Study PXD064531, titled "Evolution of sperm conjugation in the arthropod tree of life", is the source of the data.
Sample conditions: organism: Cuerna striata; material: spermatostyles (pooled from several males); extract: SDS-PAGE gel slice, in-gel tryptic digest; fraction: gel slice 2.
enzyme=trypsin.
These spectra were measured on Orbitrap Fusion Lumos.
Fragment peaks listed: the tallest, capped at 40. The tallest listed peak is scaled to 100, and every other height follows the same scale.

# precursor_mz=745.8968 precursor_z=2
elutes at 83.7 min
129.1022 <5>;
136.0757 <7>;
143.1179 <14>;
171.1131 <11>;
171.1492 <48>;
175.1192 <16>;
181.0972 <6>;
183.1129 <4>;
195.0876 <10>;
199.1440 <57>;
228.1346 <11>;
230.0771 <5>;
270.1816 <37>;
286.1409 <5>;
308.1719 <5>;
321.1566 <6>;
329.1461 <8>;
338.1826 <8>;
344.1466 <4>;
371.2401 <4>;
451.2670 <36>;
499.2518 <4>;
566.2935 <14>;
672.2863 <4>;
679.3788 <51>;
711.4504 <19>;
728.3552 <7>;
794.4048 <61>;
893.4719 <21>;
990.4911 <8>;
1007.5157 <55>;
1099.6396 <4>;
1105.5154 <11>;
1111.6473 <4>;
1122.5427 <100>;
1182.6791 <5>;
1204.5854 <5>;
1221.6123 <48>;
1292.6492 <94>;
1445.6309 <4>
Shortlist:
1. VVAVDNVDLDIYR [99%]
Modified residues: none
Theoretical neutral mass: 1489.7777 Da
Mass error: +0.9 ppm
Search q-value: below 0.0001
Precursor neutral mass: 1489.779 Da
Residues whose order the peaks leave open: none
Identified fragments: y(1) (175.1192), y(2) (338.1826), y(3) (451.2670), y(4) (566.2935), y(5) (679.3788), y(6) (794.4048), y(7) (893.4719), y(8) (1007.5157), y(9) (1122.5427), y(10) (1221.6123), y(11) (1292.6492), b(2) (199.1440), b(3) (270.1816), y(2)-NH3 (321.1566), y(8)-NH3 (990.4911), y(9)-NH3 (1105.5154), y(10)-NH3 (1204.5854), a(2) (171.1492), internal VA-CO (143.1179), internal VA (171.1131), internal DN (230.0771), internal AVD (286.1409), internal VDN (329.1461), internal DLD (344.1466), imm(Y) (136.0757)
Probably co-isolated: GHLAATLDPLNIVR (2+), giving b(2) (195.0876), b(3) (308.1719), y(6) (711.4504), y(10) (1111.6473), y(11) (1182.6791)